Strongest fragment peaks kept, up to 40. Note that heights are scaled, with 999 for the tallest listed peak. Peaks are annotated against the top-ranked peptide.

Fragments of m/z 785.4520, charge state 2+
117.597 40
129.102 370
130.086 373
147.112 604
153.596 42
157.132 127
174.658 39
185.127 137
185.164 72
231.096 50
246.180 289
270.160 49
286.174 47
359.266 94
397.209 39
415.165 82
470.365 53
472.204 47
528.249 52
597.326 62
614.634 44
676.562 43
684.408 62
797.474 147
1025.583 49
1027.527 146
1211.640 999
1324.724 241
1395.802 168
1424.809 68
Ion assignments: 147.112 y1 +K, 246.180 y2 +V, 359.266 y3 +L, 185.127 b2 +LA, 286.174 b3 +T, 684.408 b6 +ELR, 797.474 b7 +L, 1025.583 b9 +PM, 1211.640 b11 +AD, 1324.724 b12 +L, 129.102 y1-H2O, 130.086 y1-NH3, 397.209 b4-H2O, 597.326 b11-H2O++, 157.132 a2, 231.096 int(TE), 415.165 int(PMAD), 528.249 int(PMADL)
Rank 1: LATELRLPMADLVK (secure, 99%)
Elemental formula: C70H124N18O20S | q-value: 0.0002 | Source protein: Trigger factor (tig, A0A0K2G6S9) | Position in protein: 393-406 | Neutral mass: 1568.889 Da | Residues whose order the peaks leave open: L1-A2, E4-R6, P8-M9, A10-D11

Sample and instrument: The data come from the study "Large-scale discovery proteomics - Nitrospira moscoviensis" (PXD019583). The sample analysed here came from Nitrospira moscoviensis. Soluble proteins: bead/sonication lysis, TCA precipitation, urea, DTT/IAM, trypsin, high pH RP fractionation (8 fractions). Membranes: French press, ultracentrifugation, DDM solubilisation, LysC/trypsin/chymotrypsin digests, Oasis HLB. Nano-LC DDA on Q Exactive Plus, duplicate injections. The digest was prepared with trypsin.